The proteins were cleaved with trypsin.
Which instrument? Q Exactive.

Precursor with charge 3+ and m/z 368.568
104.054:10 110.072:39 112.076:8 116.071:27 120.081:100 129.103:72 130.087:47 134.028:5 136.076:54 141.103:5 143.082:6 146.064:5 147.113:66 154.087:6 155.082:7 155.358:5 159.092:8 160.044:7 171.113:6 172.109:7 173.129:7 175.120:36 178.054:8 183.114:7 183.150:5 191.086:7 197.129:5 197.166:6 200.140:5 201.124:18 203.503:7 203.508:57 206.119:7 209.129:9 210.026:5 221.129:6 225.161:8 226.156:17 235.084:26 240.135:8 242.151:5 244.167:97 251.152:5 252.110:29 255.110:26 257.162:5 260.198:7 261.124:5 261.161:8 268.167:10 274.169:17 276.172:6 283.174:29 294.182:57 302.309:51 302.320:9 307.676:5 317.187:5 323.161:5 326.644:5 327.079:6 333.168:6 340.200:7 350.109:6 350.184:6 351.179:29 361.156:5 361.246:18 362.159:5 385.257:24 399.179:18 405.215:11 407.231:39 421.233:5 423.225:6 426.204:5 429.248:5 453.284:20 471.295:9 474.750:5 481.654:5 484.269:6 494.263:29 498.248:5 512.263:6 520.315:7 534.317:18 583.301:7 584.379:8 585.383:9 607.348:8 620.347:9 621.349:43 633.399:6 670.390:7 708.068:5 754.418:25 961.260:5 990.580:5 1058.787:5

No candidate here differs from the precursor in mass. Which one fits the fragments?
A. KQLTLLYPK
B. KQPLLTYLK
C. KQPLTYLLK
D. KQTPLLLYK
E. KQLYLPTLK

Answer: A
Series b and y, matched ions: 8 for A, 3 for B, 3 for C, 2 for D and 4 for E.

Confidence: 99%
Matched peaks: {"129.103": "y1-H2O", "130.087": "y1-NH3", "136.076": "imm Y", "147.113": "y1", "226.156": "y2-H2O", "240.135": "b2-NH3", "244.167": "y2", "257.162": "b2", "407.231": "y3", "453.284": "b4-H2O", "471.295": "b4", "520.315": "y4", "584.379": "b5", "633.399": "y5"}